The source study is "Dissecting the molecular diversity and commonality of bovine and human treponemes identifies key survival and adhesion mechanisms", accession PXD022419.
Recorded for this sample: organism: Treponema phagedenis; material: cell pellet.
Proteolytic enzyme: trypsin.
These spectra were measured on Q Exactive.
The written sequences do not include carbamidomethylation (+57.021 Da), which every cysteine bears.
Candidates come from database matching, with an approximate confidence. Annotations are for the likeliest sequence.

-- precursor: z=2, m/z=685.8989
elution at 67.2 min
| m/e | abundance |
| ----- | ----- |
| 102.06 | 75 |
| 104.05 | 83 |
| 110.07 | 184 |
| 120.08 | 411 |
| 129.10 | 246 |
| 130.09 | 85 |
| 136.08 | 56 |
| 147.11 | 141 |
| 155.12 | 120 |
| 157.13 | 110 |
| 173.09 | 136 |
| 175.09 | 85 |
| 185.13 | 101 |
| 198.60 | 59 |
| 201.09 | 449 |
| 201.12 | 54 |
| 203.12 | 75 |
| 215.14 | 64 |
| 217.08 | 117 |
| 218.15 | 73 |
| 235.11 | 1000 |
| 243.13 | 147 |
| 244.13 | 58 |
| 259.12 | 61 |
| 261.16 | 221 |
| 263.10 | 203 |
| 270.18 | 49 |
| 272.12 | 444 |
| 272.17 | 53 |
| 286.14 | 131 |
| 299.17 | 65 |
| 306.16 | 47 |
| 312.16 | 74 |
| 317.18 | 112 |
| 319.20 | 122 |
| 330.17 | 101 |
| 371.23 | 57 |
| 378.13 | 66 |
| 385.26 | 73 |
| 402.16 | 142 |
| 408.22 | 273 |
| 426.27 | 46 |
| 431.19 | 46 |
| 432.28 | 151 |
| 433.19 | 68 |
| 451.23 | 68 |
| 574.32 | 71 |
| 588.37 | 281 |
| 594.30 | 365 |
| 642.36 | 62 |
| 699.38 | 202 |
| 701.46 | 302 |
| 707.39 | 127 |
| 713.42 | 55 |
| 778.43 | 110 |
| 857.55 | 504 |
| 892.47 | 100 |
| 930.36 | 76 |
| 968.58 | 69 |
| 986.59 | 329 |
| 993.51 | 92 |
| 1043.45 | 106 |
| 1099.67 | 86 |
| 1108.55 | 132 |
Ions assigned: 147.11 y1 +K, 218.15 y2 +A, 319.20 y3 +T, 432.28 y4 +L, 588.37 y6 +GV, 701.46 y7 +I, 857.55 y9 +GV, 986.59 y10 +E, 1099.67 y11 +L, 201.09 b2 +AE, 272.12 b3 +A, 129.10 y1-H2O, 130.09 y1-NH3, 201.12 y2-NH3, 968.58 y10-H2O, 173.09 a2, 244.13 a3, 270.18 GVI internal, 286.14 EGV internal, 371.23 GVLT internal, 102.06 imm E
Shortlist: {"AEALEGVIGVLTAK": "high"}
Mods: none
Molecular formula: C61H107N15O20
Precursor error: +1.1 ppm
Matched intensity: 40%
Residues the ladder does not order: A1-E2, G6-V7, G9-V10
Probably mixed in: DFDTNALWFNK (2+), giving 261.16 y2, 263.10 b2, 378.13 b3, 408.22 y3, 594.30 y4, 707.39 y5, 778.43 y6, 892.47 y7, 993.51 y8, 1108.55 y9